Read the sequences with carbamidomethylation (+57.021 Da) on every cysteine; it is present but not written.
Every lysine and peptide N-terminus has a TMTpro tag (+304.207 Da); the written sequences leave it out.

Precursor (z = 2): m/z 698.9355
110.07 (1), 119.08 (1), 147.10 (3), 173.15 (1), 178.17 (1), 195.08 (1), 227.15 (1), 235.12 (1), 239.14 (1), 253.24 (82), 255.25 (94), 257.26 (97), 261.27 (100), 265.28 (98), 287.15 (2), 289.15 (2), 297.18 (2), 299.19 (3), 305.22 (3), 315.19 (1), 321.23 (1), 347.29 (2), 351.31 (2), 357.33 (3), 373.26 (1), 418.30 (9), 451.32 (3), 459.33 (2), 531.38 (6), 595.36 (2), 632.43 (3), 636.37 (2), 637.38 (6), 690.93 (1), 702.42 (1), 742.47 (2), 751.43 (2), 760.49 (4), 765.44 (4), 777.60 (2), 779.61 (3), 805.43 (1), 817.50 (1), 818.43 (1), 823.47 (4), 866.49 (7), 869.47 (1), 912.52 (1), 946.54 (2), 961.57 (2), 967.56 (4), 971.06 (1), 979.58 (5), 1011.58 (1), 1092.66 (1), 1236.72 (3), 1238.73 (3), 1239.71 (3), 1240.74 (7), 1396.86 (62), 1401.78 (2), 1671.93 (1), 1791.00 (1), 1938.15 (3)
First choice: IITQGEK (90%)
Theoretical neutral mass: 1395.8583 Da; Mass error: -1.3 ppm; Explained intensity: 17%; Measured neutral mass: 1395.856 Da; Residues the ladder does not order: none
Assignments: 418.30 = b1; 451.32 = y1; 531.38 = b2; 632.43 = b3; 637.38 = y3; 742.47 = b4-H2O; 760.49 = b4; 765.44 = y4; 817.50 = b5; 866.49 = y5; 946.54 = b6; 961.57 = y6-H2O; 979.58 = y6; 1396.86 = prec

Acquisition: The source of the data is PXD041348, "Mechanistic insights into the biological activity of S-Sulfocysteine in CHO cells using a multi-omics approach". The sample under study is from Cricetulus griseus. Recorded for this sample: run type: fraction series; strain: CHO-K1 GS; material: cells; extract: tryptic peptides, high pH reversed-phase fraction; fraction: fraction 3. The digest was prepared with trypsin. Note that the instrument was timsTOF Pro.